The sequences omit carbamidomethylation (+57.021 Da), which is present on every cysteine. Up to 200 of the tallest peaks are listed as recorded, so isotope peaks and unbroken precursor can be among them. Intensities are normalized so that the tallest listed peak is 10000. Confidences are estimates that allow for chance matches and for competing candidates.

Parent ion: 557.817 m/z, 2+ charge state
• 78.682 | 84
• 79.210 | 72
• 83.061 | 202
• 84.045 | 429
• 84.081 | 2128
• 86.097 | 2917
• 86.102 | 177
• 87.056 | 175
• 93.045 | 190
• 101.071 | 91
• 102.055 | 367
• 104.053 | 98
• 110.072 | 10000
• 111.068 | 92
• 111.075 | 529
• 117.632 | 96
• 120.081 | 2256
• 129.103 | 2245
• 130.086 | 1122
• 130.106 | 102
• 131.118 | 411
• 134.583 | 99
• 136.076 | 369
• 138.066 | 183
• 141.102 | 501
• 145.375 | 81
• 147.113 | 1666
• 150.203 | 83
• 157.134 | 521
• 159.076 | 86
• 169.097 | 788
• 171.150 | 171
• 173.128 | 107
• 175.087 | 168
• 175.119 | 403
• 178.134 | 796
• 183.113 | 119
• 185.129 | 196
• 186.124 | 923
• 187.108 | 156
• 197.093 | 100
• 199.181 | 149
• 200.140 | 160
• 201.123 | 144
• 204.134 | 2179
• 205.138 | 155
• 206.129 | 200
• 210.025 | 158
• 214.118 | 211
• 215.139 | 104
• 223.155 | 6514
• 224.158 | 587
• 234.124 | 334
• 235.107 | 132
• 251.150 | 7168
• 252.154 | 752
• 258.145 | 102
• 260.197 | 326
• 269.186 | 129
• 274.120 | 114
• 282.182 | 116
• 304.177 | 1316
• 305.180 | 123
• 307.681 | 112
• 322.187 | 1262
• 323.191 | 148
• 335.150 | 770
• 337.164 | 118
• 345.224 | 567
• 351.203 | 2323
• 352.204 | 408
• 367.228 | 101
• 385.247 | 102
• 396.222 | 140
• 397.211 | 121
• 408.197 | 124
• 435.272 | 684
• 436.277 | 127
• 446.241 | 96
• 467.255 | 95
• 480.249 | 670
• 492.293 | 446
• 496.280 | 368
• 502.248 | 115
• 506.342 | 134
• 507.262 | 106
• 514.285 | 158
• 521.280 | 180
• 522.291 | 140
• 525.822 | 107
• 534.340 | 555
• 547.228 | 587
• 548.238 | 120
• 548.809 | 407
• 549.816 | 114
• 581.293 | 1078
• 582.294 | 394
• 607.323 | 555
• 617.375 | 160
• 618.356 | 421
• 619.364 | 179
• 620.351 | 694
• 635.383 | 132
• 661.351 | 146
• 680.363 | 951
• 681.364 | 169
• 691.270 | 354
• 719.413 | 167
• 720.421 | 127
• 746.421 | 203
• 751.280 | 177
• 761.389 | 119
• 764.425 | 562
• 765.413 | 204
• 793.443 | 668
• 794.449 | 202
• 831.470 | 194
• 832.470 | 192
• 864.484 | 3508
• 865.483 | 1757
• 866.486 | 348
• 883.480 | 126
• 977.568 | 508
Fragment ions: [(147.11, "y1"), (204.13, "y2"), (351.20, "y3"), (480.25, "y4"), (581.29, "y5"), (680.36, "y6"), (793.44, "y7"), (864.48, "y8"), (977.57, "y9"), (251.15, "b2"), (322.19, "b3"), (435.27, "b4"), (534.34, "b5"), (635.38, "b6"), (764.43, "b7"), (129.10, "y1-H2O"), (130.09, "y1-NH3"), (186.12, "y2-H2O"), (187.11, "y2-NH3"), (304.18, "b3-H2O"), (617.38, "b6-H2O"), (746.42, "b7-H2O"), (223.16, "a2"), (506.34, "a5"), (548.81, "p-H2O 2+"), (157.13, "internal LA-CO"), (173.13, "internal VT-CO"), (183.11, "internal VT-H2O"), (185.13, "internal LA"), (201.12, "internal VT"), (385.25, "internal ALVT"), (84.05, "imm E-H2O"), (84.08, "imm K-NH3"), (86.10, "imm L/I"), (102.06, "imm E"), (110.07, "imm H"), (120.08, "imm F"), (111.08, "imm H M+1"), (130.11, "y1-H2O M+1"), (205.14, "y2 M+1"), (224.16, "a2 M+1"), (252.15, "b2 M+1"), (305.18, "b3-H2O M+1"), (323.19, "b3 M+1"), (352.20, "y3 M+1"), (436.28, "b4 M+1"), (582.29, "y5 M+1"), (681.36, "y6 M+1"), (794.45, "y7 M+1"), (865.48, "y8 M+1"), (866.49, "y8 M+2")]
Proposed sequence: HLALVTEFGK
Estimated probability: 0.99
Modifications: none; Molecular formula: C52H83N13O14; Bonds covered: 9 of 9; Neutral mass: 1113.619 Da

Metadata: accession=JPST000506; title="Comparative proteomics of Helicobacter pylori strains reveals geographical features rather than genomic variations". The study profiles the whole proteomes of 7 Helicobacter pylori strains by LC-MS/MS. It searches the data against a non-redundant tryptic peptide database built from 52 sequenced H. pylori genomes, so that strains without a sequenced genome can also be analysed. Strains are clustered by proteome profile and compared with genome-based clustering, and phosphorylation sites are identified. Recorded for this sample: organism: Helicobacter pylori. Protease: trypsin.